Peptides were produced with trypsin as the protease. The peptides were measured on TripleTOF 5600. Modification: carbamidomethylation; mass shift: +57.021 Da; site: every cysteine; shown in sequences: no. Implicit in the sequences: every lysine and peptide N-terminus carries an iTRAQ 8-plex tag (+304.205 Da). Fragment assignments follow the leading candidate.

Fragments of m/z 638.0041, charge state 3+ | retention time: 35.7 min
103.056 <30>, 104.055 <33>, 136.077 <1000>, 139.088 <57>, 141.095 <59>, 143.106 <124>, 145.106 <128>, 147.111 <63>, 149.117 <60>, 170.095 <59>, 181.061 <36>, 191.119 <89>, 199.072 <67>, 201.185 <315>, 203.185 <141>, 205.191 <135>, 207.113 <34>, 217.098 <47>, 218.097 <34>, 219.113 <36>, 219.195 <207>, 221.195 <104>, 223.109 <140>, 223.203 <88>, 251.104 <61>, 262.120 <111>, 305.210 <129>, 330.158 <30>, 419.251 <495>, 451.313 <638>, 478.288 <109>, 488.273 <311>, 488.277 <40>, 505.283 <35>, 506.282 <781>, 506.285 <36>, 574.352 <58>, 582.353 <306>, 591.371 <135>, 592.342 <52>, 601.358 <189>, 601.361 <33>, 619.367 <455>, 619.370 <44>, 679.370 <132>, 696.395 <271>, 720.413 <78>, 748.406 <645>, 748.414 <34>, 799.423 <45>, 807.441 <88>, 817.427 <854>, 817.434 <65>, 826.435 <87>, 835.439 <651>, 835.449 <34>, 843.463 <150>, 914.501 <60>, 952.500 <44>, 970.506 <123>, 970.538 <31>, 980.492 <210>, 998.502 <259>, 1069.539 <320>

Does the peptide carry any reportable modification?
Modifications to report: none.

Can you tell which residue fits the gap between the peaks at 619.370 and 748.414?
The spacing of 129.044 matches glutamate (E), whose residue mass is 129.043.

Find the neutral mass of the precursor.
That works out to 1910.990 Da: (m/z − 1.00728) × 3.

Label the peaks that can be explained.
451.313 [y1 +K]; 582.353 [y2 +M]; 696.395 [y3 +N]; 843.463 [y4 +F]; 914.501 [y5 +A]; 419.251 [b1 +N]; 506.285 [b2 +S]; 619.370 [b3 +L]; 748.414 [b4 +E]; 835.449 [b5 +S]; 998.502 [b6 +Y]; 1069.539 [b7 +A]; 679.370 [y3-NH3]; 826.435 [y4-NH3]; 488.277 [b2-H2O]; 601.361 [b3-H2O]; 817.434 [b5-H2O]; 980.492 [b6-H2O]; 478.288 [a2]; 591.371 [a3]; 720.413 [a4]; 807.441 [a5]; 970.506 [a6]; 104.055 [imm(M)]; 136.077 [imm(Y)]; 305.210 [intact tag]

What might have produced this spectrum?
NSLESYAFNMK
P(correct): 99%
Lower-ranked matches: none in contention

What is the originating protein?
Heat shock protein family A (Hsp70) member 8 (HSPA8, A0ABI7YYV4), residues 549 to 559.